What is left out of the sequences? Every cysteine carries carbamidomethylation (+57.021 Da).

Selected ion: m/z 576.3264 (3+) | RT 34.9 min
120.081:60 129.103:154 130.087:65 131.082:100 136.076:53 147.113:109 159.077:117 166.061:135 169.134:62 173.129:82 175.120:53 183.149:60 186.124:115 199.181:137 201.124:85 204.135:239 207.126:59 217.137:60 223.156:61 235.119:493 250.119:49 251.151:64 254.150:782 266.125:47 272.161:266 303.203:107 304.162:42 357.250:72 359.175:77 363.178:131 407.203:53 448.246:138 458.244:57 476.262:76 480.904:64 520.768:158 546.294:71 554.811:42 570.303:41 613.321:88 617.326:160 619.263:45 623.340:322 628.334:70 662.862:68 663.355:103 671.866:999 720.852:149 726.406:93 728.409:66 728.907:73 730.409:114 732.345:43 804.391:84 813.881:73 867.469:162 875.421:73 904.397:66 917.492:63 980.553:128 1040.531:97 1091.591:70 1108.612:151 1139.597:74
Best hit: ASLIPHQLHIANEVGK 0.99
Elemental formula: C77H127N23O22
Theoretical neutral mass: 1725.9526 Da
Cleavages seen: 13 of 15
Source protein: RNA polymerase-associated protein RapA (rapA, Q7N8V1)
Position in protein: 152-167
Residues the ladder does not order: A1-S2, N12-E13
Matched peaks: 147.113: y1; 204.135: y2; 303.203: y3; 546.294: y5; 617.326: y6; 730.409: y7; 867.469: y8; 980.553: y9; 1108.612: y10; 554.811: y10^2+; 623.340: y11^2+; 671.866: y12^2+; 728.409: y13^2+; 159.077: b2; 272.161: b3; 129.103: y1-H2O; 130.087: y1-NH3; 186.124: y2-H2O; 1091.591: y10-NH3; 662.862: y12-H2O^2+; 663.355: y12-NH3^2+; 254.150: b3-H2O; 131.082: a2; 173.129: SL-CO internal; 201.124: SL internal; 207.126: PH-CO internal; 223.156: LH-CO internal; 235.119: PH internal; 251.151: LH internal; 266.125: HQ internal; 363.178: PHQ internal; 476.262: IPHQ internal; 613.321: PHQLH internal; 726.406: PHQLHI internal; 728.907: y13^2+ 13C

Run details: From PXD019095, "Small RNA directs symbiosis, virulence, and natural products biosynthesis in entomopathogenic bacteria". Species sampled: Photorhabdus laumondii. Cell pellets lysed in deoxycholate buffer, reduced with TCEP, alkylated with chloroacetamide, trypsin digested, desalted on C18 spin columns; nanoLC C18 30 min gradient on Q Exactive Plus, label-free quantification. Proteins were subjected to digestion with trypsin.